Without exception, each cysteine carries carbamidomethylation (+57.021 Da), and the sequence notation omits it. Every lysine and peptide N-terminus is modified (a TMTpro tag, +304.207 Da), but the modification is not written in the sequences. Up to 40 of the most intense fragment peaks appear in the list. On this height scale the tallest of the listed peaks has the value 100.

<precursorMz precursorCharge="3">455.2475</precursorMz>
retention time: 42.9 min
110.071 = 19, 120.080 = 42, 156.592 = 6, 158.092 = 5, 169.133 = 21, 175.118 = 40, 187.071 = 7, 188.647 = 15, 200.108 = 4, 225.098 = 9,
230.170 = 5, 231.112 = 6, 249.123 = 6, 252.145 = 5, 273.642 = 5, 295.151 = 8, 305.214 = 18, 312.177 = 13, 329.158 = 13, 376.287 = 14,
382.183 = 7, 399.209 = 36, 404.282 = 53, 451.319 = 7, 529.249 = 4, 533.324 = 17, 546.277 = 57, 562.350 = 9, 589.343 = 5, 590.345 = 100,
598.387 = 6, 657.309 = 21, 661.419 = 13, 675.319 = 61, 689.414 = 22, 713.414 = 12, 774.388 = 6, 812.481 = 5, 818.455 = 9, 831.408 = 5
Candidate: VQ(+0.98)GVEFSHR
Est. probability: 0.99
Mods: deamidation on Q2; Error: -0.7 ppm; Cleavages seen: 8 of 8; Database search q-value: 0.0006; Protein match: Apolipoprotein B-100 (APOB, P04114); Location: 1859-1867; Protein's organism: Homo sapiens; Measured neutral mass: 1362.721 Da; Residues the ladder does not order: none
Identified fragments: imm. H at 110.071, imm. F at 120.080, y2(2+) at 156.592, y1-17 at 158.092, y1 at 175.118, internal Q(+0.98)G at 187.071, y3(2+) at 200.108, internal SH at 225.098, y4(2+) at 273.642, y2-17 at 295.151, tag ion at 305.214, y2 at 312.177, y5-18(2+) at 329.158, a1 at 376.287, y3-17 at 382.183, y3 at 399.209, b1 at 404.282, y4-17 at 529.249, b2 at 533.324, y4 at 546.277, a3 at 562.350, b3 at 590.345, y5-18 at 657.309, a4 at 661.419, y5 at 675.319, b4 at 689.414, y6 at 774.388, b5 at 818.455, y7 at 831.408

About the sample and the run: The sample was sourced from Homo sapiens. The proteins underwent trypsin digestion. Measured on Orbitrap Exploris 480 (HCD).